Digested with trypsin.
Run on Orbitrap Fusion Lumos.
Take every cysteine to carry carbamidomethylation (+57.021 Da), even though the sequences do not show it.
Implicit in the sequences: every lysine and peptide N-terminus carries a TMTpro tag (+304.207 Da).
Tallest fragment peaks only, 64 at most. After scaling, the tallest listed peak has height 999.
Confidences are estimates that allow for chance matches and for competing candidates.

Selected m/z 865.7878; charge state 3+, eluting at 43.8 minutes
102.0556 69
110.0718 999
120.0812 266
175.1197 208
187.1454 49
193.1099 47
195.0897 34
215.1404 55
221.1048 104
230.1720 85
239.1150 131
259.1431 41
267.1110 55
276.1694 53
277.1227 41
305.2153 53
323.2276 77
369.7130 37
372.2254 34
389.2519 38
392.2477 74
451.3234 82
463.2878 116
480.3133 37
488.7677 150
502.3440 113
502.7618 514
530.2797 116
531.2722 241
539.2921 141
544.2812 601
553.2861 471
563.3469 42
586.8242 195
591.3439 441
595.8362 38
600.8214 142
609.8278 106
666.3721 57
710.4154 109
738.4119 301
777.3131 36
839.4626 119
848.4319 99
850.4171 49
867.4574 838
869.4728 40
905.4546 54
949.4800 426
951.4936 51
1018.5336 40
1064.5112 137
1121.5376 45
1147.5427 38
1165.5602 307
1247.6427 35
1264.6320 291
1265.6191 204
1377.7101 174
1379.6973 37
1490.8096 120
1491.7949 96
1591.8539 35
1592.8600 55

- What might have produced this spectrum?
  SAQFEHTLLVTDTGCEILTR (0.99)

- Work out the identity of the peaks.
  imm H	110.0718
b5	867.4574
b7-H2O^2	544.2812
b6^2	502.7618
b7^2	553.2861
b3	591.3439
y8	949.4800
y10	1165.5602
b4	738.4119
y11	1264.6320
imm F	120.0812
y1	175.1197
y12	1377.7101
b8-H2O^2	600.8214
y9	1064.5112
internal HT	239.1150
y13	1490.8096
a5	839.4626
b2	463.2878
a4	710.4154
b8^2	609.8278
internal HT-H2O	221.1048
y7	848.4319
b1	392.2477
imm E	102.0556
b9^2	666.3721
internal TL	215.1404
y14 isotope	1592.8600
internal EH	267.1110
cleaved tag	305.2153
y2	276.1694
internal TL-CO	187.1454
a3	563.3469
y2-NH3	259.1431
y3	389.2519
y10-H2O	1147.5427
y14	1591.8539
y3-NH3	372.2254

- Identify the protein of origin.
  Methionine aminopeptidase 1 (Metap1, Q8BP48), residues 354 to 373 (not unique: other genes encoding it, 1).